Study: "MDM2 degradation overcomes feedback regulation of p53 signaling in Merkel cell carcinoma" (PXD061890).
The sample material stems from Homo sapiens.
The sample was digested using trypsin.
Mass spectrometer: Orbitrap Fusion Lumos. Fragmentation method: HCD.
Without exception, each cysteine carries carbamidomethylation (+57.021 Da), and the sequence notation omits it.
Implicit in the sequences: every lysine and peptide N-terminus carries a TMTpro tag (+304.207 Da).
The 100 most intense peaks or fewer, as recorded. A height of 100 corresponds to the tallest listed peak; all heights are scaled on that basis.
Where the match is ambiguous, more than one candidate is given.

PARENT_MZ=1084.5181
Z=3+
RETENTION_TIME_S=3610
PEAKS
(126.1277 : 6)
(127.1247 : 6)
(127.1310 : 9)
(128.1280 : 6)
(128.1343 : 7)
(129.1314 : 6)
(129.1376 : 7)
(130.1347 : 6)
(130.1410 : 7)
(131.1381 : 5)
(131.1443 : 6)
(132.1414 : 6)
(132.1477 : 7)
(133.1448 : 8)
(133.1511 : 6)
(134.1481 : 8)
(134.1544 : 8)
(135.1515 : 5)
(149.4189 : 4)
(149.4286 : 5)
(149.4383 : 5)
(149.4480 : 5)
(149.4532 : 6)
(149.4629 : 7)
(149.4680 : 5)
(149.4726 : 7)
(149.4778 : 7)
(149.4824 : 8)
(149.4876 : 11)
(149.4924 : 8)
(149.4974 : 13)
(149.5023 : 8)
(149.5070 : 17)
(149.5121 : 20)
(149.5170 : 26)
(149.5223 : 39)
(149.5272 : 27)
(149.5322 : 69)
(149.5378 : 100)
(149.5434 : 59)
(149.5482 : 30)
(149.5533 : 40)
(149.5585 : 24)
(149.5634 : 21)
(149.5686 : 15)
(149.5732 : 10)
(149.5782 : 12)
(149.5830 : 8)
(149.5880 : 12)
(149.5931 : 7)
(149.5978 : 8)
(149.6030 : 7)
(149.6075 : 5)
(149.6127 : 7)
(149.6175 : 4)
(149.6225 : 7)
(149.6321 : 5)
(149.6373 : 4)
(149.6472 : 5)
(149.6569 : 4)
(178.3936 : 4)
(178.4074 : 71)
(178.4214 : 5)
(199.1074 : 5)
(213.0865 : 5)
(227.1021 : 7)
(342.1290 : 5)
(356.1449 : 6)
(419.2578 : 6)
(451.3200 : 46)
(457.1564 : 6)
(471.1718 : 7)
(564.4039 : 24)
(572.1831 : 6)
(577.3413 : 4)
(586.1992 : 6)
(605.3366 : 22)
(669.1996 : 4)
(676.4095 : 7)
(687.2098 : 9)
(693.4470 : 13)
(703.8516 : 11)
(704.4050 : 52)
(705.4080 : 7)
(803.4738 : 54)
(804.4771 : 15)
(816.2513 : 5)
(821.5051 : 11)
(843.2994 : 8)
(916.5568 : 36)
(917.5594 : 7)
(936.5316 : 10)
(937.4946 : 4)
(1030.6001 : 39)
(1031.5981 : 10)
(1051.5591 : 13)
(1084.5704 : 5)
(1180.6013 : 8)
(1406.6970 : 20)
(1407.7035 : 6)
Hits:
1) GGWVVINPDEDDDEPEEDDQEIK | 0.99
Modifications: only the fixed ones; Chemical formula: C127[13C]14H213N29[15N]4O54; Theoretical neutral mass: 3250.5287 Da; Share of listed intensity explained: 42%; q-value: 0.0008; Protein match: Nuclear exosome regulator NRDE2 (NRDE2, Q9H7Z3); Residues the ladder does not order: G1-G2, P8-E14, P15-E16
Assigned peaks:
m/z 126.1277: reporter
m/z 127.1247: reporter
m/z 127.1310: reporter
m/z 128.1280: reporter
m/z 128.1343: reporter
m/z 129.1314: reporter
m/z 129.1376: reporter
m/z 130.1347: reporter
m/z 130.1410: reporter
m/z 131.1381: reporter
m/z 131.1443: reporter
m/z 132.1414: reporter
m/z 132.1477: reporter
m/z 133.1448: reporter
m/z 133.1511: reporter
m/z 134.1481: reporter
m/z 134.1544: reporter
m/z 135.1515: reporter
m/z 342.1290: internal-PDE
m/z 356.1449: internal-EPE
m/z 419.2578: b2
m/z 451.3200: y1
m/z 457.1564: internal-PDED
m/z 471.1718: internal-DEPE
m/z 564.4039: y2
m/z 572.1831: internal-PDEDD
m/z 577.3413: a3
m/z 586.1992: internal-PEEDD
m/z 605.3366: b3
m/z 676.4095: a4
m/z 687.2098: internal-PDEDDD
m/z 693.4470: y3
m/z 703.8516: y9^2
m/z 704.4050: b4
m/z 705.4080: b4+i
m/z 803.4738: b5
m/z 804.4771: b5+i
m/z 821.5051: y4
m/z 916.5568: b6
m/z 917.5594: b6+i
m/z 936.5316: y5
m/z 1030.6001: b7
m/z 1031.5981: b7+i
m/z 1051.5591: y6
m/z 1180.6013: y7
m/z 1406.6970: y9
m/z 1407.7035: y9+i